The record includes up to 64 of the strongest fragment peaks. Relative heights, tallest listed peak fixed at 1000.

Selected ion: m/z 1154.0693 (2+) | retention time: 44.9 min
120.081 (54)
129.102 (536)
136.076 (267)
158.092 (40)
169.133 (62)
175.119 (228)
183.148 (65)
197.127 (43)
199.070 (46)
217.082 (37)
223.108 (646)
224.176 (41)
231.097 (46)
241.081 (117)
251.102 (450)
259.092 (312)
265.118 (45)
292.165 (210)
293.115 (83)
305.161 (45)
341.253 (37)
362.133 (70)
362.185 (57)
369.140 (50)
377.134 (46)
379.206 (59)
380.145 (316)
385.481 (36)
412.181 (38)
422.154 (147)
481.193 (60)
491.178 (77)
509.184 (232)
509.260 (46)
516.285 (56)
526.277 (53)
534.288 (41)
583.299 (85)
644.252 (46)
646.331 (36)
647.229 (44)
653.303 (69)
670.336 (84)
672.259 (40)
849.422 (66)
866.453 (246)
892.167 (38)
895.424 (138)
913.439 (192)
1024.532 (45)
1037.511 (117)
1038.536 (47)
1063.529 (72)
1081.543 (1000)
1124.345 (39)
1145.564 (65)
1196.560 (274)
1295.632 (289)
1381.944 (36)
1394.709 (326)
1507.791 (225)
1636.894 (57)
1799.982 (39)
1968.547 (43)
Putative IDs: {"SYEEYKLVVDGGTPVSGFGFR": "high, 99%"}
Calculated monoisotopic mass: 2306.1219 Da
Intensity explained: 83%
Bond coverage: 16 of 20
Measured neutral mass: 2306.124 Da
Stretches of unproven order: S1-Y2, G12-T13, P14-V15, G19-F20
Identified fragments:
120.081 (54) Imm-F
129.102 (536) unknown
136.076 (267) Imm-Y
158.092 (40) y1-NH3
169.133 (62) int. PV-CO
175.119 (228) y1
183.148 (65) unknown
197.127 (43) int. PV
199.070 (46) unknown
217.082 (37) unknown
223.108 (646) a2
224.176 (41) unknown
231.097 (46) int. EE-CO
241.081 (117) int. EE-H2O
251.102 (450) b2
259.092 (312) int. EE
265.118 (45) int. YE-CO
292.165 (210) int. YK
293.115 (83) int. YE
305.161 (45) y2-NH3
341.253 (37) int. KLV
362.133 (70) b3-H2O
362.185 (57) y3-NH3
369.140 (50) unknown
377.134 (46) unknown
379.206 (59) y3
380.145 (316) b3
385.481 (36) unknown
412.181 (38) unknown
422.154 (147) int. YEE
481.193 (60) a4
491.178 (77) b4-H2O
509.184 (232) b4
509.260 (46) unknown
516.285 (56) unknown
526.277 (53) y4
534.288 (41) int. EYKL
583.299 (85) y5
644.252 (46) a5
646.331 (36) unknown
647.229 (44) unknown
653.303 (69) y6-NH3
670.336 (84) y6
672.259 (40) b5
849.422 (66) y8-NH3
866.453 (246) y8
892.167 (38) unknown
895.424 (138) b7-H2O
913.439 (192) b7
1024.532 (45) y10
1037.511 (117) unknown
1038.536 (47) unknown
1063.529 (72) y11-H2O
1081.543 (1000) y11
1124.345 (39) unknown
1145.564 (65) precursor-NH3²⁺
1196.560 (274) y12
1295.632 (289) y13
1381.944 (36) unknown
1394.709 (326) y14
1507.791 (225) y15
1636.894 (57) unknown
1799.982 (39) unknown
1968.547 (43) unknown

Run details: The sample: run type: standard. Peptides were fragmented with HCD. The sample consists of synthetic peptides.